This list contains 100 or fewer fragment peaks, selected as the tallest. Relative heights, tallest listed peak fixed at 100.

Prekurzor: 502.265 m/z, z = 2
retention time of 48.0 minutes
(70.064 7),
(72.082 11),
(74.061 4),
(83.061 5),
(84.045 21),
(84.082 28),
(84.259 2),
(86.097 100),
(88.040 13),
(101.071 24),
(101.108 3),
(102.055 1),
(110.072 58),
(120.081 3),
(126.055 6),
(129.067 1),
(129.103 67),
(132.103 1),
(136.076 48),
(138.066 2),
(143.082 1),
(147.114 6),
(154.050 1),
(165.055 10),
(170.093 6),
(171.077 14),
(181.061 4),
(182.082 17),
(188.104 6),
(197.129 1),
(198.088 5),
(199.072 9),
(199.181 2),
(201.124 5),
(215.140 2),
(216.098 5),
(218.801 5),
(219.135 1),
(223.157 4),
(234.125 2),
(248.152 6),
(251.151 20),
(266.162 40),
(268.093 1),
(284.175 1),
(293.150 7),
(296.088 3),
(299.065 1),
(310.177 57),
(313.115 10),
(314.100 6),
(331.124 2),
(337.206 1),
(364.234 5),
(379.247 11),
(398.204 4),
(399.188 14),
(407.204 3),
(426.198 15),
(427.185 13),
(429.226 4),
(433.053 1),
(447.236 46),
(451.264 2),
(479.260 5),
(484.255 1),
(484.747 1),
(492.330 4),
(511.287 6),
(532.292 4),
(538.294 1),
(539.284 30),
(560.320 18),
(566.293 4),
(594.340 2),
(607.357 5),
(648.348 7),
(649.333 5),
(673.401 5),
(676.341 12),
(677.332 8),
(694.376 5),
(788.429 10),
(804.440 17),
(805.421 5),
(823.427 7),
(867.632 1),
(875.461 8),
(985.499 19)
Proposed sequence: QSDLLHKY
Estimated probability: 0.99
Modifications: none; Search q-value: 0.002; Species: Homo sapiens; Order taken from the database: none
Ions assigned:
imm Q-NH3: 84.05
imm K-NH3: 84.08
imm L/I: 86.10
imm D: 88.04
a1: 101.07
imm K: 101.11
imm H: 110.07
imm Y: 136.08
y1: 182.08
a2: 188.10
b2-H2O: 198.09
b2-NH3: 199.07
b2: 216.10
int LH-CO: 223.16
int LH: 251.15
int HK: 266.16
y2-NH3: 293.15
y2: 310.18
b3-H2O: 313.12
b3-NH3: 314.10
b3: 331.12
y5^2: 337.21
int LLH: 364.23
int LHK: 379.25
b4-H2O: 426.20
b4-NH3: 427.19
y7-H2O^2: 429.23
y3: 447.24
int DLLH: 479.26
int LLHK: 492.33
b5-H2O: 539.28
y4: 560.32
y5: 673.40
b6-H2O: 676.34
b6-NH3: 677.33
y6: 788.43
b7-H2O: 804.44
b7-NH3: 805.42
y7: 875.46

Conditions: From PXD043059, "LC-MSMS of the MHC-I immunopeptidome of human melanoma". Biological source: Homo sapiens. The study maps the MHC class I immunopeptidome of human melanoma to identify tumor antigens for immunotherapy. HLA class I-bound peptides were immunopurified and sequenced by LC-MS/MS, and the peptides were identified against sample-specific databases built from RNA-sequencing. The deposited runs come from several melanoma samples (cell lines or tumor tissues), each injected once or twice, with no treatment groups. Conditions of this sample: extract: MHC class I immunoprecipitated peptides. No enzymatic digestion preceded the measurement of these peptides. What were the spectra measured on? orbitrap.